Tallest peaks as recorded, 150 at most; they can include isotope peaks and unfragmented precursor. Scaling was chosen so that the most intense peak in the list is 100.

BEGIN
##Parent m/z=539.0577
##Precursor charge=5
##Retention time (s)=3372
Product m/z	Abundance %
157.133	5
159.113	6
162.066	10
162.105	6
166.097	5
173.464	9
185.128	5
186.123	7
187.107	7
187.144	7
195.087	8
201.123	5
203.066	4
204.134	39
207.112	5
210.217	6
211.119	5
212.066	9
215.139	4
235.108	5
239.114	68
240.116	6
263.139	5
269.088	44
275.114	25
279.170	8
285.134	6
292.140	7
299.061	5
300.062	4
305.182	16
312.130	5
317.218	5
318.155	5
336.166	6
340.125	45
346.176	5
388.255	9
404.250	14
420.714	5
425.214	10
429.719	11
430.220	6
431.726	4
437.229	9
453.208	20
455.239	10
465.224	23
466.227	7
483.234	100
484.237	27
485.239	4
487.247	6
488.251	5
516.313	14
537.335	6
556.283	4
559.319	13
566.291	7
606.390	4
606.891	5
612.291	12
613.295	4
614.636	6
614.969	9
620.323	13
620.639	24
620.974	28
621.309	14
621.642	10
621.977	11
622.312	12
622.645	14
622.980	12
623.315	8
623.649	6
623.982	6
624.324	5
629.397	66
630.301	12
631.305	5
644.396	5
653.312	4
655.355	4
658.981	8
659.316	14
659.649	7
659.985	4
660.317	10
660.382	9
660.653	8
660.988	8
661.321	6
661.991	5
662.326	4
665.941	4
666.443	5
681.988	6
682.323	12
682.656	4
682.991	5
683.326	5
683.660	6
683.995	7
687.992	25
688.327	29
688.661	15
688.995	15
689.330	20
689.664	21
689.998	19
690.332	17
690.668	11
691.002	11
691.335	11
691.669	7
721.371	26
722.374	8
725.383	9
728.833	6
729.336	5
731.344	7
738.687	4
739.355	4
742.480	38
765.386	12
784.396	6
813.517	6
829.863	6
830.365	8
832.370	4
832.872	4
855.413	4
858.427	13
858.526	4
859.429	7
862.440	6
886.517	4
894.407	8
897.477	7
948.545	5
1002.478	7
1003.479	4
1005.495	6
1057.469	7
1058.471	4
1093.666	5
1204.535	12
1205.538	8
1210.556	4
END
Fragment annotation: 204.134: y_2 +GK; 305.182: y_3 +T; 404.250: y_4 +V; 620.323: y_6 +TD; 721.371: y_7 +T; 858.427: y_8 +H; 429.719: y_8^2+; 1005.495: y_9 +F; 620.639: y_15^3+; 658.981: y_16^3+ +D; 687.992: y_17^3+ +S; 239.114: b_2 +HT; 336.166: b_3 +P; 483.234: b_4 +F; 630.301: b_5 +F; 186.123: y_2-18; 187.107: y_2-17; 420.714: y_8-18^2+; 318.155: b_3-18; 465.224: b_4-18; 612.291: b_5-18; 211.119: a_2; 455.239: a_4; 346.176: int. TPF; 240.116: b_2 13C; 430.220: y_8^2+ 13C; 466.227: b_4-18 13C; 484.237: b_4 13C; 485.239: b_4 13C2; 613.295: b_5-18 13C; 620.974: y_15^3+ 13C; 621.309: y_15^3+ 13C2; 621.642: y_15^3+ 13C3; 631.305: b_5 13C; 659.316: y_16^3+ 13C; 659.649: y_16^3+ 13C2; 659.985: y_16^3+ 13C3; 688.327: y_17^3+ 13C; 688.661: y_17^3+ 13C2; 688.995: y_17^3+ 13C3; 722.374: y_7 13C; 859.429: y_8 13C
Proposed sequence: HTPFFSDYRPQFYFHTTDVTGK
Est. probability: 0.99
Mass error: -1.2 ppm; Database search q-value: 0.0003; Neutral mass: 2690.252 Da

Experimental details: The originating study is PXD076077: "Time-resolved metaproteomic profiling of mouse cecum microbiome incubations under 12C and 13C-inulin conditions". The digesting enzyme was trypsin. The instrument was Orbitrap Fusion, and the fragmentation method was HCD.